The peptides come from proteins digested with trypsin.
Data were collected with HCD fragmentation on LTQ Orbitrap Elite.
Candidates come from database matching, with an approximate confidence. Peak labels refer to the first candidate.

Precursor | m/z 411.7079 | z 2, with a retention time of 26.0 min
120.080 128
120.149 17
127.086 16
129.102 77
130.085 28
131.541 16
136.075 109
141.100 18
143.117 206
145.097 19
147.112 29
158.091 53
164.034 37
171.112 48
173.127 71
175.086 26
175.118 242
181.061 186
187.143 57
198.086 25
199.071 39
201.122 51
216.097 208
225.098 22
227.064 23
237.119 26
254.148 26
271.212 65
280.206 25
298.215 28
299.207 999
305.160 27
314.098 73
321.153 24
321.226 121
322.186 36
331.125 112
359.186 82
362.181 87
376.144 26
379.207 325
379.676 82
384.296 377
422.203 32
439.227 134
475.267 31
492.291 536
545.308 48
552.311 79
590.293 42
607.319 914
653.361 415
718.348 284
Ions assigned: 175.118 y1 +R; 322.186 y2 +F; 379.207 y3 +G; 492.291 y4 +L; 607.319 y5 +D; 216.097 b2 +SQ; 331.125 b3 +D; 158.091 y1-NH3; 305.160 y2-NH3; 362.181 y3-NH3; 475.267 y4-NH3; 590.293 y5-NH3; 718.348 y6-NH3; 359.186 y6-H2O++; 198.086 b2-H2O; 199.071 b2-NH3; 314.098 b3-NH3; 143.117 internal LG-CO; 171.112 internal LG; 120.080 imm F
Proposed sequence: SQDLGFR, secure
Mods: none; Backbone bonds with an ion: 5 of 6; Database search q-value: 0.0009